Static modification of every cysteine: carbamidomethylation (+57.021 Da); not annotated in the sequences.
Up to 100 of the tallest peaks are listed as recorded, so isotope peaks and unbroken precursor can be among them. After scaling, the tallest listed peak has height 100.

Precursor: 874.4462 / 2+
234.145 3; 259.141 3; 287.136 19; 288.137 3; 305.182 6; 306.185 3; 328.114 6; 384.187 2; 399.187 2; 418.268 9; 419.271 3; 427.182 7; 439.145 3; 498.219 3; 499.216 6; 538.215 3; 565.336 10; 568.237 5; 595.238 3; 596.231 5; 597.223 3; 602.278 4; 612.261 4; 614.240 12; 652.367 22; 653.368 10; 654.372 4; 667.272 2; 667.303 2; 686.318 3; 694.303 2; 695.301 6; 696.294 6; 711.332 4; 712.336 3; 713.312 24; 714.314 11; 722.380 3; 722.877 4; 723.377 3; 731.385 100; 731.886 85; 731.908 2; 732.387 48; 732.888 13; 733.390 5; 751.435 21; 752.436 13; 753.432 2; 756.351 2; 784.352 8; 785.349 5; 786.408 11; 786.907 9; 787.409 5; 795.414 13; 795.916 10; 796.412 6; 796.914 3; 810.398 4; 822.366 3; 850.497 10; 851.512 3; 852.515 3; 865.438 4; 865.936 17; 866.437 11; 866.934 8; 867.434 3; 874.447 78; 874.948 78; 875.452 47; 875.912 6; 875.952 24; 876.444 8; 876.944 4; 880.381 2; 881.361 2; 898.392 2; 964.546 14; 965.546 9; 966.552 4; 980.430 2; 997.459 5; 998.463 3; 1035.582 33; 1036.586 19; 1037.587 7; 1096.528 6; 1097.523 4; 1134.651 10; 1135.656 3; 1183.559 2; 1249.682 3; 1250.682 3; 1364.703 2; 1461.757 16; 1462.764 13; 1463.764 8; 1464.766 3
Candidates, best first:
* TGQPDDVANVVSFLASK (99%)
PTMs: none
Theoretical neutral mass: 1746.8788 Da
Mass error: -0.6 ppm
Explained intensity: 92%
Residues the ladder does not order: T1-G2, S16-K17
Fragment ions: 234.15 [y2 +SK] | 305.18 [y3 +A] | 418.27 [y4 +L] | 565.34 [y5 +F] | 652.37 [y6 +S] | 751.44 [y7 +V] | 850.50 [y8 +V] | 964.55 [y9 +N] | 1035.58 [y10 +A] | 1134.65 [y11 +V] | 1249.68 [y12 +D] | 1364.70 [y13 +D] | 1461.76 [y14 +P] | 731.39 [y14++] | 795.41 [y15++ +Q] | 287.14 [b3 +TGQ] | 384.19 [b4 +P] | 499.22 [b5 +D] | 614.24 [b6 +D] | 713.31 [b7 +V] | 784.35 [b8 +A] | 898.39 [b9 +N] | 997.46 [b10 +V] | 1096.53 [b11 +V] | 1183.56 [b12 +S] | 722.38 [y14-H2O++] | 722.88 [y14-NH3++] | 786.41 [y15-H2O++] | 596.23 [b6-H2O] | 695.30 [b7-H2O] | 880.38 [b9-H2O] | 881.36 [b9-NH3] | 980.43 [b10-NH3] | 259.14 [a3] | 756.35 [a8] | 865.44 [precursor-H2O++] | 865.94 [precursor-NH3++] | 874.45 [precursor++] | 328.11 [int. PDD] | 427.18 [int. PDDV] | 498.22 [int. PDDVA] | 612.26 [int. PDDVAN] | 288.14 [b3 13C] | 306.19 [y3 13C] | 419.27 [y4 13C] | 653.37 [y6 13C] | 654.37 [y6 13C2] | 714.31 [b7 13C] | 723.38 [y14-NH3++ 13C] | 731.89 [y14++ 13C] | 732.39 [y14++ 13C2] | 732.89 [y14++ 13C3] | 752.44 [y7 13C] | 785.35 [b8 13C] | 786.91 [y15-H2O++ 13C] | 787.41 [y15-H2O++ 13C2] | 795.92 [y15++ 13C] | 796.41 [y15++ 13C2] | 796.91 [y15++ 13C3] | 866.44 [precursor-NH3++ 13C] | 866.93 [precursor-NH3++ 13C2] | 867.43 [precursor-NH3++ 13C3] | 874.95 [precursor++ 13C] | 875.45 [precursor++ 13C2] | 875.95 [precursor++ 13C3] | 965.55 [y9 13C] | 966.55 [y9 13C2] | 998.46 [b10 13C] | 1036.59 [y10 13C] | 1037.59 [y10 13C2] | 1097.52 [b11 13C] | 1135.66 [y11 13C] | 1250.68 [y12 13C] | 1462.76 [y14 13C] | 1463.76 [y14 13C2] | 1464.77 [y14 13C3]

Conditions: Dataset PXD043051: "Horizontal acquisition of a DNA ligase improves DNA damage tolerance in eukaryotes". Sample from Adineta vaga. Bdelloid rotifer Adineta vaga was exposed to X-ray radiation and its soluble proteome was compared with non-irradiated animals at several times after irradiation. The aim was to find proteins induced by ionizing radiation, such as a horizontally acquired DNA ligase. Enzyme: trypsin. Instrument = timsTOF Pro.